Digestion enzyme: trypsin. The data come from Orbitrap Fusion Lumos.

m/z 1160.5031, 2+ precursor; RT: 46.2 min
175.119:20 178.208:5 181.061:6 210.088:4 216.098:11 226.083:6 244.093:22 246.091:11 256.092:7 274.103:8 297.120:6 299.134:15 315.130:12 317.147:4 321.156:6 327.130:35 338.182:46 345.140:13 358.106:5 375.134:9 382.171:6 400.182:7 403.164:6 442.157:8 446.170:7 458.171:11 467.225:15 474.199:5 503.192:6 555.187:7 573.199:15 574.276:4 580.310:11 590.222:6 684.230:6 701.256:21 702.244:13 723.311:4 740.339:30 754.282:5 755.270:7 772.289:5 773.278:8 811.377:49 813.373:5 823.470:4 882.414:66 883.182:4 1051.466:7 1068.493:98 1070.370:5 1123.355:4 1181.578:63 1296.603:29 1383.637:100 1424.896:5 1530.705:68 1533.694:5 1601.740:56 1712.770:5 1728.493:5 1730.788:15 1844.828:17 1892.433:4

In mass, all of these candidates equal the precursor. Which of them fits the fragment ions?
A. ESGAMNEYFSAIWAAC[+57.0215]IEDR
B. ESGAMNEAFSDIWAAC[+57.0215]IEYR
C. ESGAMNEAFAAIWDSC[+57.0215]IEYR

Option: B; peptide: ESGAMNEAFSDIWAAC[+57.0215]IEYR. Matches (b and y ions) = 7 for A, 18 for B and 13 for C.

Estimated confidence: 0.99
Fragment matches: 175.119: y(1); 216.098: internal SGA; 226.083: internal NE-H2O; 244.093: internal NE; 246.091: internal MN; 256.092: b(3)-H2O; 274.103: b(3); 297.120: internal NEA-H2O; 315.130: internal NEA; 317.147: a(4); 321.156: y(2)-NH3; 327.130: b(4)-H2O; 338.182: y(2); 345.140: b(4); 375.134: internal MNE; 403.164: internal C[+57.0215]IE; 446.170: internal AMNE; 458.171: b(5)-H2O; 467.225: y(3); 474.199: internal AC[+57.0215]IE; 573.199: b(6)-NH3; 580.310: y(4); 590.222: b(6); 701.256: b(7)-H2O; 702.244: b(7)-NH3; 723.311: y(5)-NH3; 740.339: y(5); 772.289: b(8)-H2O; 773.278: b(8)-NH3; 811.377: y(6); 882.414: y(7); 1051.466: y(8)-NH3; 1068.493: y(8); 1181.578: y(9); 1296.603: y(10); 1383.637: y(11); 1530.705: y(12); 1601.740: y(13); 1712.770: y(14)-H2O; 1730.788: y(14); 1844.828: y(15)